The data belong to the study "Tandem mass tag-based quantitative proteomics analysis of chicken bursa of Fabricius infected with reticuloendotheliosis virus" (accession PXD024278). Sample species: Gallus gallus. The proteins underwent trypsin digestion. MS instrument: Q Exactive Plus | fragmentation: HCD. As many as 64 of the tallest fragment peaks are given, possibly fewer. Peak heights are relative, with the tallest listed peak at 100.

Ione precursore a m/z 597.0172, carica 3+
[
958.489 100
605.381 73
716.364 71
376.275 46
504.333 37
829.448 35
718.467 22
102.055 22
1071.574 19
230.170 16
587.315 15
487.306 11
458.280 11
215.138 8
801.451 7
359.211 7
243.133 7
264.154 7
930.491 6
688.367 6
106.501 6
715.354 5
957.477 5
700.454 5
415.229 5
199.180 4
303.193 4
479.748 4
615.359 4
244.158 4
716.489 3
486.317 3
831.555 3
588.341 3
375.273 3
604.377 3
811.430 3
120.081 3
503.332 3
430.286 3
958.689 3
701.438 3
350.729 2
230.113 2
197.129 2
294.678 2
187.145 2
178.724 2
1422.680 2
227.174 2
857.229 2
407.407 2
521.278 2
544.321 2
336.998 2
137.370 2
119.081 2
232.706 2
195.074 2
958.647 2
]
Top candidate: (+229.16)-EVEELELLTQK(+229.16)
Probability: 0.99
Modified residues: a TMT 6/10/11-plex tag on the N-terminus and a TMT 6/10/11-plex tag on K11 | Chemical formula: C74[13C]8H139N15[15N]2O26 | Precursor error: +0.6 ppm | Share of listed intensity explained: 85% | Bonds covered: 9 of 10 | Source protein: Zyxin (ZYX, Q04584) | Protein positions: 323-333 | Taxon: Gallus gallus | Observed mass: 1788.030 Da | Residues whose order the peaks leave open: none
Labelled peaks:
958.49 b(6)+
605.38 y(3)+
716.36 b(4)+
376.28 y(1)+
504.33 y(2)+
829.45 b(5)+
718.47 y(4)+
102.06 imm E
1071.57 b(7)+
230.17 intact tag
487.31 y(2)-NH3+
458.28 b(2)+
215.14 internal LT
801.45 a(5)+
359.21 b(1)+
243.13 internal EL
930.49 a(6)+
688.37 a(4)+
700.45 y(4)-H2O+
199.18 internal LL-CO
303.19 y(3)++
244.16 y(2)-NH3++
831.56 y(5)+
811.43 b(5)-H2O+
430.29 a(2)+
701.44 y(4)-NH3+
350.73 y(4)-H2O++
230.11 internal TQ
197.13 internal LT-H2O
294.68 y(3)-NH3++
187.15 internal LT-CO
227.17 internal LL